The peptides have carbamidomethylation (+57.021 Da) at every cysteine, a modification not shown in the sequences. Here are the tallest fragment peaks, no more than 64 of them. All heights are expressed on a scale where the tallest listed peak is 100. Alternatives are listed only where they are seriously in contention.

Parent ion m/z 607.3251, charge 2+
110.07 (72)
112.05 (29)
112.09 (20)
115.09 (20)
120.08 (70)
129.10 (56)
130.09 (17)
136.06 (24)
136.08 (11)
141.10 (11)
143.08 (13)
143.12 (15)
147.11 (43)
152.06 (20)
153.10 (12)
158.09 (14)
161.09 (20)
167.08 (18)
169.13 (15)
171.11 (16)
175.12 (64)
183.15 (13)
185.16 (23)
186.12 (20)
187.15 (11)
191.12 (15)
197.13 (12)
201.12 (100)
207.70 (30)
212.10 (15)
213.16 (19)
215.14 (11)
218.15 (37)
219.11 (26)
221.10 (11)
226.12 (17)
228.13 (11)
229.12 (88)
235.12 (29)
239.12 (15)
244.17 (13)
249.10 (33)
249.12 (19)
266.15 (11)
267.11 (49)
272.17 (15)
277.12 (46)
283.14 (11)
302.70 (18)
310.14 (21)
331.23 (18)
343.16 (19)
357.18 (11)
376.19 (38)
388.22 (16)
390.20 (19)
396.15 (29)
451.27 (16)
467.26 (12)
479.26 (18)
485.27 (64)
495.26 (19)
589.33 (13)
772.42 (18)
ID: DLNVSVTPPGSK
Certainty: 99%
PTMs: none; Molecular formula: C52H88N14O19; Calculated monoisotopic mass: 1212.6350 Da; Precursor error: +0.5 ppm; Explained intensity: 27%; Bonds covered: 6 of 11; Neutral mass: 1212.636 Da
Fragment ions:
y1 147.11
y4 388.22
y5 485.27
y8 772.42
b2 229.12
b3 343.16
y1-H2O 129.10
y1-NH3 130.09
y5-H2O 467.26
a2 201.12

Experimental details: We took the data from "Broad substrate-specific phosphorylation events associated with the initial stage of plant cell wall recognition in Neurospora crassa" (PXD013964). The sample under study is from Neurospora crassa. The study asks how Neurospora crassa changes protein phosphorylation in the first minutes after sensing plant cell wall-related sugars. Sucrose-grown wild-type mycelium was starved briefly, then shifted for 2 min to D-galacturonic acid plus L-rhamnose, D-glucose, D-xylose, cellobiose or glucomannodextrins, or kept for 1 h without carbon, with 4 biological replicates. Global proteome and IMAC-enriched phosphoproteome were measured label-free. Peptides were produced with trypsin as the protease. Acquisition was done on Q Exactive.